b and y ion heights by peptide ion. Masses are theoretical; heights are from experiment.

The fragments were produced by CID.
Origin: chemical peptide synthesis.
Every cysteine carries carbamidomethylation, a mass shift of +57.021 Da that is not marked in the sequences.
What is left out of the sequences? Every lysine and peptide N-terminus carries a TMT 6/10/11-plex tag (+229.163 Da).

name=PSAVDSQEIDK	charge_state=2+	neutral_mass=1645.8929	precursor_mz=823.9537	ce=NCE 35
376.276 (rel. 62.0)[y1] 414.255 (rel. 9.0)[b2] 485.292 (rel. 18.0)[b3] 491.303 (rel. 11.0)[y2] 584.361 (rel. 17.0)[b4]
604.387 (rel. 15.0)[y3] 699.387 (rel. 100.0)[b5] 733.429 (rel. 8.0)[y4] 786.419 (rel. 6.0)[b6] 861.488 (rel. 4.0)[y5]
914.478 (rel. 8.0)[b7] 948.520 (rel. 86.0)[y6] 1043.521 (rel. 21.0)[b8] 1063.547 (rel. 25.0)[y7] 1156.605 (rel. 12.0)[b9]
1162.615 (rel. 14.0)[y8] 1233.652 (rel. 6.0)[y9] 1271.632 (rel. 71.0)[b10] 1320.684 (rel. 4.0)[y10]

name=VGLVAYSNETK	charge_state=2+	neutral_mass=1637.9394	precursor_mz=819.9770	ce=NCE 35
329.239 (rel. 23.0)[b1] 376.276 (rel. 22.0)[y1] 386.260 (rel. 36.0)[b2] 477.323 (rel. 44.0)[y2] 499.344 (rel. 81.0)[b3]
570.809 (rel. 12.0)[y8++] 598.413 (rel. 92.0)[b4] 606.366 (rel. 16.0)[y3] 655.861 (rel. 4.0)[y10++] 669.450 (rel. 77.0)[b5]
720.409 (rel. 21.0)[y4] 807.441 (rel. 54.0)[y5] 832.513 (rel. 24.0)[b6] 919.545 (rel. 15.0)[b7] 970.504 (rel. 65.0)[y6]
1033.588 (rel. 13.0)[b8] 1041.541 (rel. 100.0)[y7] 1140.610 (rel. 52.0)[y8] 1162.631 (rel. 33.0)[b9] 1253.694 (rel. 8.0)[y9]
1263.678 (rel. 12.0)[b10] 1310.715 (rel. 61.0)[y10]

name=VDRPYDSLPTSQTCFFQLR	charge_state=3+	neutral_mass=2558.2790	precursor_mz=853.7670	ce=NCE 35
288.203 (rel. 2.0)[y2] 300.687 (rel. 4.0)[b3++] 329.239 (rel. 3.0)[b1] 416.262 (rel. 7.0)[y3] 430.745 (rel. 3.0)[b5++]
435.718 (rel. 1.0)[y6++] 444.266 (rel. 16.0)[b2] 488.258 (rel. 100.0)[b6++] 531.775 (rel. 28.0)[b7++] 563.330 (rel. 8.0)[y4]
588.317 (rel. 29.0)[b8++] 600.367 (rel. 3.0)[b3] 636.843 (rel. 12.0)[b9++] 644.311 (rel. 2.0)[y10++] 687.367 (rel. 12.0)[b10++]
692.838 (rel. 21.0)[y11++] 697.419 (rel. 2.0)[b4] 710.398 (rel. 10.0)[y5] 730.883 (rel. 12.0)[b11++] 749.380 (rel. 1.0)[y12++]
792.896 (rel. 2.0)[y13++] 794.912 (rel. 20.0)[b12++] 845.436 (rel. 20.0)[b13++] 870.429 (rel. 17.0)[y6] 925.451 (rel. 10.0)[b14++]
931.941 (rel. 2.0)[y15++] 971.477 (rel. 30.0)[y7] 975.510 (rel. 14.0)[b6] 998.985 (rel. 14.0)[b15++] 1058.518 (rel. 27.0)[y17++]
1062.542 (rel. 7.0)[b7] 1072.520 (rel. 20.0)[b16++] 1099.535 (rel. 13.0)[y8] 1116.031 (rel. 7.0)[y18++] 1136.549 (rel. 20.0)[b17++]
1175.626 (rel. 29.0)[b8] 1186.567 (rel. 19.0)[y9] 1193.091 (rel. 21.0)[b18++] 1287.615 (rel. 8.0)[y10] 1373.726 (rel. 2.0)[b10]
1384.668 (rel. 40.0)[y11] 1497.752 (rel. 3.0)[y12] 1584.784 (rel. 31.0)[y13]

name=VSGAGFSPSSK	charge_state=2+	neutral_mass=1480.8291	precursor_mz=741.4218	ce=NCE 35
329.239 (rel. 32.0)[b1] 376.276 (rel. 18.0)[y1] 416.271 (rel. 19.0)[b2] 463.308 (rel. 15.0)[y2] 473.292 (rel. 22.0)[b3]
544.329 (rel. 35.0)[b4] 550.340 (rel. 8.0)[y3] 577.306 (rel. 1.0)[y10++] 601.351 (rel. 36.0)[b5] 647.393 (rel. 100.0)[y4]
734.425 (rel. 39.0)[y5] 748.419 (rel. 32.0)[b6] 835.451 (rel. 58.0)[b7] 881.493 (rel. 20.0)[y6] 938.514 (rel. 49.0)[y7]
1009.552 (rel. 13.0)[y8] 1019.536 (rel. 7.0)[b9] 1066.573 (rel. 27.0)[y9] 1106.568 (rel. 9.0)[b10] 1153.605 (rel. 74.0)[y10]

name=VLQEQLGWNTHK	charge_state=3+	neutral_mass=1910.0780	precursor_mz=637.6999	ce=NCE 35
188.642 (rel. 2.8)[y1++] 257.171 (rel. 26.8)[y2++] 307.695 (rel. 18.3)[y3++] 329.239 (rel. 14.1)[b1] 364.716 (rel. 23.9)[y4++]
376.276 (rel. 100.0)[y1] 442.323 (rel. 23.9)[b2] 457.756 (rel. 21.1)[y5++] 486.267 (rel. 22.5)[y6++] 513.335 (rel. 85.9)[y2]
542.809 (rel. 14.1)[y7++] 570.381 (rel. 35.2)[b3] 606.838 (rel. 7.0)[y8++] 614.382 (rel. 52.1)[y3] 671.359 (rel. 7.0)[y9++]
699.424 (rel. 49.3)[b4] 728.425 (rel. 94.4)[y4] 735.389 (rel. 2.8)[y10++] 768.412 (rel. 42.3)[b11++] 791.931 (rel. 21.1)[y11++]
827.482 (rel. 64.8)[b5] 914.505 (rel. 9.9)[y5] 940.567 (rel. 46.5)[b6] 971.526 (rel. 22.5)[y6] 997.588 (rel. 77.4)[b7]
1084.610 (rel. 4.2)[y7] 1183.667 (rel. 21.1)[b8] 1297.710 (rel. 9.9)[b9] 1398.758 (rel. 7.0)[b10]

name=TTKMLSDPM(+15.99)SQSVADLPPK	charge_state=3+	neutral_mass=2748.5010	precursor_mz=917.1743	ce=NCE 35
285.694 (rel. 1.1)[y3++] 331.218 (rel. 1.1)[b1] 376.276 (rel. 26.3)[y1] 460.786 (rel. 1.1)[b4++] 473.328 (rel. 9.5)[y2]
517.328 (rel. 2.1)[b5++] 560.844 (rel. 1.1)[b6++] 570.381 (rel. 67.4)[y3] 618.357 (rel. 83.2)[b7++] 683.465 (rel. 22.1)[y4]
740.401 (rel. 3.2)[b9++] 757.908 (rel. 4.2)[y12++] 783.917 (rel. 2.1)[b10++] 789.523 (rel. 2.1)[b3] 798.492 (rel. 11.6)[y5]
815.421 (rel. 2.1)[y13++] 847.947 (rel. 11.6)[b11++] 858.937 (rel. 2.1)[y14++] 869.529 (rel. 20.0)[y6] 891.463 (rel. 12.6)[b12++]
940.997 (rel. 17.9)[b13++] 968.598 (rel. 4.2)[y7] 976.515 (rel. 15.8)[b14++] 1034.029 (rel. 60.0)[b15++] 1055.630 (rel. 4.2)[y8]
1090.571 (rel. 100.0)[b16++] 1120.680 (rel. 2.1)[b6] 1139.097 (rel. 3.2)[b17++] 1183.688 (rel. 1.1)[y9] 1187.624 (rel. 1.1)[b18++]
1235.707 (rel. 16.8)[b7] 1270.720 (rel. 1.1)[y10] 1514.809 (rel. 9.5)[y12]